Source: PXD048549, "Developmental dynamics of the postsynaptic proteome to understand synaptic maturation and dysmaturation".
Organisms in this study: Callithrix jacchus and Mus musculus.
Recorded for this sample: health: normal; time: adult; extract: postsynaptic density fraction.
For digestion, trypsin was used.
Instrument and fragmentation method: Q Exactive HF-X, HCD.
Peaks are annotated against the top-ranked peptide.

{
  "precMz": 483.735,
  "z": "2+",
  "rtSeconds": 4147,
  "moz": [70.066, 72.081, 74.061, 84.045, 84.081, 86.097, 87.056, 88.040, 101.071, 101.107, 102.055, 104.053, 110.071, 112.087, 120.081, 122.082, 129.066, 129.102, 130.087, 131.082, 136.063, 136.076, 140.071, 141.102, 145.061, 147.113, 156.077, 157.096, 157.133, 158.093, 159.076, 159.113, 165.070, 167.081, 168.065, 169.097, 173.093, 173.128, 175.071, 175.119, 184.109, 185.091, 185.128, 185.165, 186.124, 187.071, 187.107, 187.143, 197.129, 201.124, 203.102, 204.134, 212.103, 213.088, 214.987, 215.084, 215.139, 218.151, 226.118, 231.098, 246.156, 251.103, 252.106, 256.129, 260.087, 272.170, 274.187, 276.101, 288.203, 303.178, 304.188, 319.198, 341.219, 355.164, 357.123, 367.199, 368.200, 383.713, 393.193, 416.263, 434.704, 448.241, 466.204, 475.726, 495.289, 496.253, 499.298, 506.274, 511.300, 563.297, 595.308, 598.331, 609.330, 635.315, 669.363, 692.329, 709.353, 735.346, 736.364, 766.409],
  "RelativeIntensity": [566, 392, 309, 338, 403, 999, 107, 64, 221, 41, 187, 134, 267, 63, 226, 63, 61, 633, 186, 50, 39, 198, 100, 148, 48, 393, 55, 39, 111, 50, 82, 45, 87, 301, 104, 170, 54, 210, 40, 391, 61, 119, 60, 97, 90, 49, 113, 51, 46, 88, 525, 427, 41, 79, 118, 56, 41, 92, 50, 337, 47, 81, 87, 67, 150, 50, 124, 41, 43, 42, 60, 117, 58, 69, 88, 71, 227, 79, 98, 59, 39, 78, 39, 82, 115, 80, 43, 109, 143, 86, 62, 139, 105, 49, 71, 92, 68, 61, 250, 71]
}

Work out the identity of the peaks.
74.061,a1
84.045,immonium E-18
86.097,immonium L/I
102.055,immonium E
104.053,immonium M
112.087,immonium R-17
158.093,y1-17
175.119,y1
203.102,a2
213.088,b2-18
231.098,b2
393.193,y3
506.274,y4
635.315,y5
736.364,y6

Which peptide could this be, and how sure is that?
TETELSMR
Confidence in the match: fairly confident

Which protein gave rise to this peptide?
SRC kinase signaling inhibitor 1 (SRCIN1, F7FFT2, Callithrix jacchus), residues 722 to 729.